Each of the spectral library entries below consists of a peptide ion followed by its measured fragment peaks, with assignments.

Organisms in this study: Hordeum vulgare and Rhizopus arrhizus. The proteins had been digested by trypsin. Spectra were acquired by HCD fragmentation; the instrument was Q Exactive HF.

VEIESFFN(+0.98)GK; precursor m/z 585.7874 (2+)
83.493	8.49
84.081	19.48 [immonium K-NH3]
86.097	100.00 [immonium L/I]
102.055	30.44 [immonium E]
110.071	12.45
120.081	31.32 [immonium F]
129.102	10.16 [y1-H2O]
141.103	10.10
149.440	10.11
161.398	10.35
201.124	97.80 [a2]
204.134	34.30 [y2]
215.138	18.57 [int EI-CO]
229.119	90.97 [b2]
243.134	12.93 [int EI]
302.299	56.15
319.161	39.55 [y3]
439.814	11.41
466.230	22.18 [y4]
531.273	16.06
589.197	9.87
613.295	17.42 [y5]
668.857	10.43
700.327	31.69 [y6]
757.562	10.20
767.509	11.24
791.924	11.18
829.378	17.42 [y7]
942.463	26.73 [y8]
P(correct): 99%

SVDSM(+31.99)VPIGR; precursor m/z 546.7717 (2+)
84.045	2.17
84.081	8.07
86.097	17.63 [immonium L/I]
87.056	10.71
88.040	2.21 [immonium D]
110.071	4.23
114.092	10.32
120.080	3.00
129.102	4.89
136.042	2.15
136.076	4.42
147.112	2.91
158.093	2.17 [y1-NH3]
159.113	100.00 [a2]
159.128	4.54
175.071	2.61
175.119	7.09 [y1]
177.913	2.31
183.149	3.33 [int PI-CO]
187.108	18.03 [b2]
210.314	7.59
211.142	2.19 [int PI]
232.141	6.20 [y2]
249.158	3.34
251.067	2.47 [int SM(+31.99)]
301.956	6.70
302.134	3.58 [b3]
348.086	8.03 [int DSM(+31.99)-H2O]
366.095	4.61 [int DSM(+31.99)]
424.267	2.73 [y4-H2O]
425.252	5.82 [y4-NH3]
442.174	2.53
442.277	30.49 [y4]
465.166	2.23 [int VDSM(+31.99)]
541.344	7.98 [y5]
704.376	6.40 [y6]
791.409	17.54 [y7]
888.426	2.15 [y8-H2O]
906.434	29.57 [y8]
1103.303	2.43
P(correct): 90%